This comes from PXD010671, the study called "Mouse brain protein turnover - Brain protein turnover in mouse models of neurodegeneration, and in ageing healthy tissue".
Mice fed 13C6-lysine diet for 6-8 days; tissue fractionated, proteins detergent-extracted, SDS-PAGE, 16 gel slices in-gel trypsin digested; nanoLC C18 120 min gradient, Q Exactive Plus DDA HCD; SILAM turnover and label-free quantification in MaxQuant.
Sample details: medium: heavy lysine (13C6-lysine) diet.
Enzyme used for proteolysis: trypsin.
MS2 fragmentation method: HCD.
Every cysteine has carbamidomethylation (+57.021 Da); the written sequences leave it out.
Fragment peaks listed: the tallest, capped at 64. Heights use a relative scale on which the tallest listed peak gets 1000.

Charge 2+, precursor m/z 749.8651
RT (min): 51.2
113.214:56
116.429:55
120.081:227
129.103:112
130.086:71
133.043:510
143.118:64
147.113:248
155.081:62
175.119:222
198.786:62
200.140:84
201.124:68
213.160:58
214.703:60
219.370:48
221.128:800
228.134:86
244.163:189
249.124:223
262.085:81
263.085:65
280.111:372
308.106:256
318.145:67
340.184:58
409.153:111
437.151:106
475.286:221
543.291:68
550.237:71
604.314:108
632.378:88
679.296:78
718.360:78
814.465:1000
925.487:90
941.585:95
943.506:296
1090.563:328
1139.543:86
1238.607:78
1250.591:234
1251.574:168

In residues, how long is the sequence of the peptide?
Number of residues: 12.

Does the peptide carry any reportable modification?
No, nothing to report.

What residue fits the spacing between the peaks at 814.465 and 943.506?
Between the peaks lies a gap of 129.041, matching glutamate (E), for which the residue mass is 129.043.

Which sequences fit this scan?
TFCFEPLESQIK, probability 99%

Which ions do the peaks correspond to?
m/z 147.113: y1
m/z 475.286: y4
m/z 814.465: y7
m/z 943.506: y8
m/z 1090.563: y9
m/z 1250.591: y10
m/z 249.124: b2
m/z 409.153: b3
m/z 129.103: y1-H2O
m/z 130.086: y1-NH3
m/z 925.487: y8-H2O
m/z 221.128: a2
m/z 280.111: internal-FC-CO
m/z 308.106: internal-FC
m/z 340.184: internal-EPL
m/z 120.081: immonium F
m/z 133.043: immonium C(cam)

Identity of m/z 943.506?
Ion y8 is the peak at m/z 943.506: the last 8 residues (EPLESQIK), charge 1+.

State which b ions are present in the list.
b2 and b3.

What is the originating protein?
Ubiquitin-like modifier-activating enzyme 6 (Uba6, Q8C7R4), residues 296 to 307.